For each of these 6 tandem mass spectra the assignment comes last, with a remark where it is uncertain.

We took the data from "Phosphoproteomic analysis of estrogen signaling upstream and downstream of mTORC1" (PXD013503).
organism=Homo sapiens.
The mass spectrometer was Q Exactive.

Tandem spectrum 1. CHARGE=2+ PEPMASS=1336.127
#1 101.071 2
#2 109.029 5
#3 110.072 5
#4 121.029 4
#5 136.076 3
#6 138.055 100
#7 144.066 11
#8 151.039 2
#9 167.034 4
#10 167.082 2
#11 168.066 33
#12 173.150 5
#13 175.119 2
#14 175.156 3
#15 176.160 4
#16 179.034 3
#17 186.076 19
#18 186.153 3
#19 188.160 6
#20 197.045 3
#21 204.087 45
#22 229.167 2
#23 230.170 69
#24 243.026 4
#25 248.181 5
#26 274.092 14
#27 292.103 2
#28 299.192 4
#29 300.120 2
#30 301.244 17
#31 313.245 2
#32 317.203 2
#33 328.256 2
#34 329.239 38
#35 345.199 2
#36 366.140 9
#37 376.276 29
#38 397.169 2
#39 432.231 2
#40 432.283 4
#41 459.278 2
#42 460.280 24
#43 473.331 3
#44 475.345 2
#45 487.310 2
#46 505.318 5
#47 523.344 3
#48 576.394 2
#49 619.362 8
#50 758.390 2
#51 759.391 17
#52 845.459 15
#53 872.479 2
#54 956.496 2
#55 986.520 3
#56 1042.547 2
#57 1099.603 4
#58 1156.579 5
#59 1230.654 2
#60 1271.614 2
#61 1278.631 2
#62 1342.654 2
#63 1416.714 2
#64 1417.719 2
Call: (tmt)-VMPSDLNLMADNS(ph)QPENEK(tmt) via the M+1 peak
Probability: 0.99
Monoisotopic mass: 2669.2484 Da
Bonds covered: 12 of 18
Observed mass: 2670.239 Da (M+1 peak)
Peak labels: 376.276 -> y1; 505.318 -> y2; 619.362 -> y3; 845.459 -> y5; 329.239 -> b1; 460.280 -> b2; 759.391 -> b5; 872.479 -> b6; 986.520 -> b7; 1099.603 -> b8; 1230.654 -> b9; 1416.714 -> b11; 487.310 -> y2-H2O; 956.496 -> y6-NH3; 1042.547 -> y7-H3PO4; 1156.579 -> y8-H3PO4; 1271.614 -> y9-H3PO4; 1342.654 -> y10-H3PO4; 301.244 -> a1; 432.283 -> a2; 300.120 -> int(PSD); 101.071 -> immonium Q; 230.170 -> cleaved tag; 1417.719 -> b11 iso1

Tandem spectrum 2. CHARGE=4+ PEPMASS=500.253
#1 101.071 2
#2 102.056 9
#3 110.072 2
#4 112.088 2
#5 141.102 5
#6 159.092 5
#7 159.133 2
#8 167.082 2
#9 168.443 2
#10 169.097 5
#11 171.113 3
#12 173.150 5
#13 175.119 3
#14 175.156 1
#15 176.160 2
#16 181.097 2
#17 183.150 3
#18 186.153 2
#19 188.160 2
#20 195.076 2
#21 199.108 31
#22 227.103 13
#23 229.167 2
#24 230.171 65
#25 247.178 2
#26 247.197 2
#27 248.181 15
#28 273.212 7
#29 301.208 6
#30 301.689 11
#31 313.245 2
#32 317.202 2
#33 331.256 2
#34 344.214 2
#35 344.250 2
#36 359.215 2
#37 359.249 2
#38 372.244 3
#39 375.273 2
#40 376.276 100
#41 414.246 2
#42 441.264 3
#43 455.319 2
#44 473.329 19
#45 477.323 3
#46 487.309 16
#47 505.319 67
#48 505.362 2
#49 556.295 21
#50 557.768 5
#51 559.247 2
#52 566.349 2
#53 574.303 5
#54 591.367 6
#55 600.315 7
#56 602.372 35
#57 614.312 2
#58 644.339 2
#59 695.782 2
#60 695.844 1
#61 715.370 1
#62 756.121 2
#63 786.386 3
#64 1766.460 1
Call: (tmt)-AAS(ph)DTERDGLAPEK(tmt)
Probability: 0.55
Competing matches: (tmt)-AASDT(ph)ERDGLAPEK(tmt) (0.40)
The peaks do not settle the modification site.
Observed mass: 1996.983 Da
Peak labels (first sequence): 376.276 -> y1; 505.319 -> y2; 602.372 -> y3; 301.689 -> y3++; 301.208 -> b1; 372.244 -> b2; 359.249 -> y1-NH3; 487.309 -> y2-H2O; 441.264 -> b3-H3PO4; 556.295 -> b4-H3PO4; 786.386 -> b6-H3PO4; 557.768 -> b9-H3PO4++; 614.312 -> b10-H3PO4++; 273.212 -> a1; 344.250 -> a2; 141.102 -> int(AP-CO); 169.097 -> int(AP); 171.113 -> int(GL); 199.108 -> int(PE-CO); 227.103 -> int(PE); 102.056 -> immonium E; 112.088 -> immonium R-NH3; 230.171 -> cleaved tag

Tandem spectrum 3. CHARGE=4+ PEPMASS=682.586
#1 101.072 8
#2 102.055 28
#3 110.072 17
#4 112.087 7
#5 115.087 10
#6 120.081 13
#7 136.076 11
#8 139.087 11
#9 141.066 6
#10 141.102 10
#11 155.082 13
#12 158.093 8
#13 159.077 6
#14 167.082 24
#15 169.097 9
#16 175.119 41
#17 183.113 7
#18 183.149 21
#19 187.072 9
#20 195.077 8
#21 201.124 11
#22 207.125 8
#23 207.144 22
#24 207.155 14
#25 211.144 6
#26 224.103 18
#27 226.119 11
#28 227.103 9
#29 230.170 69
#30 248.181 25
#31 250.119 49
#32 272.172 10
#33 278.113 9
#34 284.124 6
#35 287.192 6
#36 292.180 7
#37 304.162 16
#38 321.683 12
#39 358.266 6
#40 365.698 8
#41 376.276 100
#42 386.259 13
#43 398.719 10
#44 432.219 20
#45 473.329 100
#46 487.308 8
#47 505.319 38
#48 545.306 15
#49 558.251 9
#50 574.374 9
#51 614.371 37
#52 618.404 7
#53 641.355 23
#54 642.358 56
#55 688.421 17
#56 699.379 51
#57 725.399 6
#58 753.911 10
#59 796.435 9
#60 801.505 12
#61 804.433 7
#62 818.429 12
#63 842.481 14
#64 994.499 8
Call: (tmt)-GVLDLDRPGEPAGEES(ph)PGPLQER
Probability: 0.99
Monoisotopic mass: 2726.3115 Da
Bonds covered: 15 of 22
Observed mass: 2726.315 Da
Peak labels: 175.119 -> y1; 304.162 -> y2; 432.219 -> y3; 545.306 -> y4; 642.358 -> y5; 321.683 -> y5++; 699.379 -> y6; 796.435 -> y7; 398.719 -> y7++; 287.192 -> b1; 386.259 -> b2; 614.371 -> b4; 842.481 -> b6; 641.355 -> b10++; 725.399 -> b12++; 753.911 -> b13++; 818.429 -> b14++; 158.093 -> y1-NH3; 994.499 -> y9-H3PO4; 358.266 -> a2; 226.119 -> int(PAG); 284.124 -> int(PGE); 101.072 -> immonium Q; 102.055 -> immonium E; 112.087 -> immonium R-NH3; 230.170 -> cleaved tag

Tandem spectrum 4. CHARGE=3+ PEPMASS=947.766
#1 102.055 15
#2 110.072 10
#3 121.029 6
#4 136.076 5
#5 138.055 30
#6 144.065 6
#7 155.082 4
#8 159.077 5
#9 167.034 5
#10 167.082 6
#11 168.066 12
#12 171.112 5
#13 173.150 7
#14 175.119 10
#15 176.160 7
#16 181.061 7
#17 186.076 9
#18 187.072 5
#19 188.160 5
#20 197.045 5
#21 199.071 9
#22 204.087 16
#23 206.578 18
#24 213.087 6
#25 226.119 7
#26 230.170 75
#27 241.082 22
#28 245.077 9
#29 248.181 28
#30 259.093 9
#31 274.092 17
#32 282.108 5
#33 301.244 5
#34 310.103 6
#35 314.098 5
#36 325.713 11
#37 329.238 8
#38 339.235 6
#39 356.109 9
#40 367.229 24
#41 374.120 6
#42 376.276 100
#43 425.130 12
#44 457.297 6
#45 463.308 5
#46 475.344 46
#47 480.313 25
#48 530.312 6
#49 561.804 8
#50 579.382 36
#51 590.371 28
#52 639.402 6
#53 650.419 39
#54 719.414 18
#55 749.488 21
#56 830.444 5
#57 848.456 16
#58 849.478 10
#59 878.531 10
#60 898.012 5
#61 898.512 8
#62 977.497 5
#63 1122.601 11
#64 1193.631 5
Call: (tmt)-HLVAVEEDAES(ph)EDEEEEDVK(tmt) via the M+2 peak
Probability: 0.99
Monoisotopic mass: 2838.2738 Da
Bonds covered: 14 of 19
Observed mass: 2840.276 Da (M+2 peak)
Peak labels: 376.276 -> y1; 475.344 -> y2; 590.371 -> y3; 719.414 -> y4; 848.456 -> y5; 977.497 -> y6; 367.229 -> b1; 480.313 -> b2; 579.382 -> b3; 650.419 -> b4; 325.713 -> b4++; 749.488 -> b5; 878.531 -> b6; 1122.601 -> b8; 561.804 -> b8++; 1193.631 -> b9; 830.444 -> y5-H2O; 339.235 -> a1; 159.077 -> int(DA-CO); 171.112 -> int(VA); 187.072 -> int(DA); 241.082 -> int(EE-H2O); 245.077 -> int(ED); 259.093 -> int(EE); 356.109 -> int(EED-H2O); 374.120 -> int(EED); 102.055 -> immonium E; 110.072 -> immonium H; 230.170 -> cleaved tag

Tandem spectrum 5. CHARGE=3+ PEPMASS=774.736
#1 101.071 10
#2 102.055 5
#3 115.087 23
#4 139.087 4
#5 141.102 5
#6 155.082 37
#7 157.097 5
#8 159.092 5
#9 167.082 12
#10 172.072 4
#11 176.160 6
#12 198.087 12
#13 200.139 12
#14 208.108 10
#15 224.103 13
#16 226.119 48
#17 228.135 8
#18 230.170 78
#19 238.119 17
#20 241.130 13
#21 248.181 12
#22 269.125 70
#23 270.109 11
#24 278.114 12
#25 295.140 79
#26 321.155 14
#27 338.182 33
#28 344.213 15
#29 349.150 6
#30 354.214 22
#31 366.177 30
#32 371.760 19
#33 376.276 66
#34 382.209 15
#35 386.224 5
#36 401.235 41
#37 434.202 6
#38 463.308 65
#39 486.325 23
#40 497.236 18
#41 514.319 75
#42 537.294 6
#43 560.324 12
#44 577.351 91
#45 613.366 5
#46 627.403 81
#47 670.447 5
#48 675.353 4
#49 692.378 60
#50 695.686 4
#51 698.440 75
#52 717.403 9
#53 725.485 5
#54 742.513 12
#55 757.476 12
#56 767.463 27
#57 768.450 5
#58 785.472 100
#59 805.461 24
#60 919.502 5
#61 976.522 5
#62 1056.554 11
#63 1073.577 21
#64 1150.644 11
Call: unknown
Observed mass: 2321.186 Da

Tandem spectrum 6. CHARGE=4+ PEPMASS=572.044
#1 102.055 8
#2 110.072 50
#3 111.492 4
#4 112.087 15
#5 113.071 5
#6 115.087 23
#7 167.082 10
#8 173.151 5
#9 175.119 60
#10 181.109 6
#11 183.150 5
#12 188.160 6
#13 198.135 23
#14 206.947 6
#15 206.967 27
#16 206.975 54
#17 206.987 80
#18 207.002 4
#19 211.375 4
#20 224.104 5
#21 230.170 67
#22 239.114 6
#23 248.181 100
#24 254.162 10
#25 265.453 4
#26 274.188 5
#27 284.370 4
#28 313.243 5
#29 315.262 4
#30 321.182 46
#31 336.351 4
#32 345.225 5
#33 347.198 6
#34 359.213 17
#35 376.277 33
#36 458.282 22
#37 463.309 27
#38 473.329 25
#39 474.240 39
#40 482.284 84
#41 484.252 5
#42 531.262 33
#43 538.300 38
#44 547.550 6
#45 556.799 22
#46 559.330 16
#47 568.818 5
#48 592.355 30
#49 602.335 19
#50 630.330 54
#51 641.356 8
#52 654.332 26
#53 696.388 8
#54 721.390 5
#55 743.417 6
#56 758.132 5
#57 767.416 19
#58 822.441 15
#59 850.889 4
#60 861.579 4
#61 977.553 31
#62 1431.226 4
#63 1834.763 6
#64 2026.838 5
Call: (tmt)-EDGVLGSRS(ph)PRTEESK(tmt)
Probability: 0.95
Monoisotopic mass: 2284.1466 Da
Bonds covered: 11 of 15
Observed mass: 2284.147 Da
Peak labels: 376.277 -> y1; 463.309 -> y2; 592.355 -> y3; 721.390 -> y4; 822.441 -> y5; 538.300 -> y7++; 359.213 -> b1; 474.240 -> b2; 531.262 -> b3; 630.330 -> b4; 743.417 -> b5; 556.799 -> b9-H3PO4++; 602.335 -> a4; 547.550 -> prec-H3PO4++++; 484.252 -> int(PRTE); 102.055 -> immonium E; 112.087 -> immonium R-NH3; 230.170 -> cleaved tag